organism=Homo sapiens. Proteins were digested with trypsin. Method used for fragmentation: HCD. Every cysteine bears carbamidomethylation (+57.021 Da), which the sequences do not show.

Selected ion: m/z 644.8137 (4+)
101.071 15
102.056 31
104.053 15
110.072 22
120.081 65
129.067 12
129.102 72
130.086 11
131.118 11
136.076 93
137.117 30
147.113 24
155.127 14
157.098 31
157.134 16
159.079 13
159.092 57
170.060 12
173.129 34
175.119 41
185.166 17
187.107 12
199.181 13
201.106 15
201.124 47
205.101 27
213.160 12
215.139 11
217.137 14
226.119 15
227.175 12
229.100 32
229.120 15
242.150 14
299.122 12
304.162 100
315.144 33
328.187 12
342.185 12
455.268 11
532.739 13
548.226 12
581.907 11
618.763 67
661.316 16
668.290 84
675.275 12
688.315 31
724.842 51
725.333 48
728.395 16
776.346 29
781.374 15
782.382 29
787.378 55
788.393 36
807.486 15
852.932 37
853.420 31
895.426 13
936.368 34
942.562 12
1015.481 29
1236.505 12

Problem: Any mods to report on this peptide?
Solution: Yes. To be listed: deamidation on N14.

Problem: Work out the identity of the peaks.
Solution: y2 (304.162), y11^2 (668.290), y10^2 (618.763), b7 (787.378), y12^2 (724.842), y1 (175.119), y7 (936.368), imm(E) (102.056), b6 (688.315), y6 (776.346), b9 (1015.481), y5 (661.316), y13^2 (781.374), imm(M) (104.053), y15^2 (895.426), y8^2 (532.739), internal PMI (342.185), y10 (1236.505), y4 (548.226), internal PMIL (455.268)

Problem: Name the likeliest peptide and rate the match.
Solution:
#1 VKDTEDVPMILVGN(deam)KCDLEDER [almost certain, 99%]

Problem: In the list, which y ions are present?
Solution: y1, y2, y4, y5, y6, y7, y8, y10, y11, y12, y13 and y15.

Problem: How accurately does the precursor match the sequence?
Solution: The expected m/z is 644.8109, making the error +4.3 ppm.

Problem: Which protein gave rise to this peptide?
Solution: Ras-related protein Rap-1A (RAP1A, P62834), residues 103 to 124.

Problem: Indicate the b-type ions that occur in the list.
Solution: b6, b7 and b9.